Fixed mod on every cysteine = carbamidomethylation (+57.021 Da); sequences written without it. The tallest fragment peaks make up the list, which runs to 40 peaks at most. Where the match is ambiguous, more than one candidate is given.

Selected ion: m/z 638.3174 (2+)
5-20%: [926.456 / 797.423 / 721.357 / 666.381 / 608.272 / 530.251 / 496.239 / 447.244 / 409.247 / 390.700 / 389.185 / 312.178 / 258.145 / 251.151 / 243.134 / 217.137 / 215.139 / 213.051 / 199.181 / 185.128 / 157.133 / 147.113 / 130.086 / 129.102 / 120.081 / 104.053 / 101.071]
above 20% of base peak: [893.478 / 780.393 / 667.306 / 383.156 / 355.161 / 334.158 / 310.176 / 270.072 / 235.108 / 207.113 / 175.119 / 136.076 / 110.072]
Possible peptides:
1. YSVEMSAVVYK: high, 99%
Backbone bonds with an ion: 6 of 10
Peaks accounted for:
| m/z | ion |
|---|---|
| 104.053 | M immonium |
| 129.102 | y1-H2O |
| 130.086 | y1-NH3 |
| 136.076 | Y immonium |
| 147.113 | y1 |
| 258.145 | int SAV |
| 310.176 | y2 |
| 389.185 | int MSAV |
| 390.700 | y7-NH3++ |
| 409.247 | y3 |
| 666.381 | y6 |
| 780.393 | y7-NH3 |
| 797.423 | y7 |
| 926.456 | y8 |

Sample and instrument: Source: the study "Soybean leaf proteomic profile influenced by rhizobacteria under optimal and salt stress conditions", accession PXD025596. Sample species: Glycine max. Leaf protein extracted with a plant total protein kit after methanol/acetone washes, tryptic digestion, shotgun LC-MS/MS on Orbitrap, Mascot search against soybean RefSeq. Sample conditions: material: leaf; setting: growth chamber, vermiculite; time: 28 days after planting. Digestion of the proteins employed trypsin. MS instrument: Q Exactive HF.